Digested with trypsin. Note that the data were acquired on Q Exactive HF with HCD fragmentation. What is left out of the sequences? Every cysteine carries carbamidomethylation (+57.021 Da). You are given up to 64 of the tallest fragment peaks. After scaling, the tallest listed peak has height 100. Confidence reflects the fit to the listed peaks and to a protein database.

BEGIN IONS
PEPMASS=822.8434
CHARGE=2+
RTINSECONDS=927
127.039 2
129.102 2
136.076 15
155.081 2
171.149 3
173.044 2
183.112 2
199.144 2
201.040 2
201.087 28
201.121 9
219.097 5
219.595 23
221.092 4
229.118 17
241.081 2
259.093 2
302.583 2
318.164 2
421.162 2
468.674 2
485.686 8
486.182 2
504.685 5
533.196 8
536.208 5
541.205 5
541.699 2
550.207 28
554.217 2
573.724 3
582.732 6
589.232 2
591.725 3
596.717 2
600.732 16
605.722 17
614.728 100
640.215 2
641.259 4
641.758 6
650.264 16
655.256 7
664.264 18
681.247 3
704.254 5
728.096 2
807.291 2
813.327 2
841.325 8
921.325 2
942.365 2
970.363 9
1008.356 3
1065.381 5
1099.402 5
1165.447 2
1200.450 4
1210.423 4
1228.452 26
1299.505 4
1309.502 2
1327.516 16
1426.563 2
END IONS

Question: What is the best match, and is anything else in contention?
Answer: YGSGSHDHEEEVVEA
P(correct): 99%

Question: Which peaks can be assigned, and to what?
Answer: [(136.076, "immonium Y"), (171.149, "internal VV-CO"), (199.144, "internal VV"), (201.087, "y2-H2O"), (201.121, "internal EV-CO"), (219.097, "y2"), (221.092, "b2"), (229.118, "internal EV"), (241.081, "internal EE-H2O"), (259.093, "internal EE"), (318.164, "y3"), (421.162, "b8²⁺"), (485.686, "b9²⁺"), (541.205, "b10-H2O²⁺"), (550.207, "b10²⁺"), (589.232, "b6"), (605.722, "b11-H2O²⁺"), (614.728, "b11²⁺"), (655.256, "b12-H2O²⁺"), (664.264, "b12²⁺"), (704.254, "b7"), (813.327, "a8"), (841.325, "b8"), (942.365, "a9"), (970.363, "b9"), (1099.402, "b10"), (1200.450, "a11"), (1210.423, "b11-H2O"), (1228.452, "b11"), (1309.502, "b12-H2O"), (1327.516, "b12"), (1426.563, "b13")]

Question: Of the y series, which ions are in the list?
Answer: y2 and y3.

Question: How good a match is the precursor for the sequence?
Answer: Against the calculated m/z of 822.8423, the error is +1.4 ppm.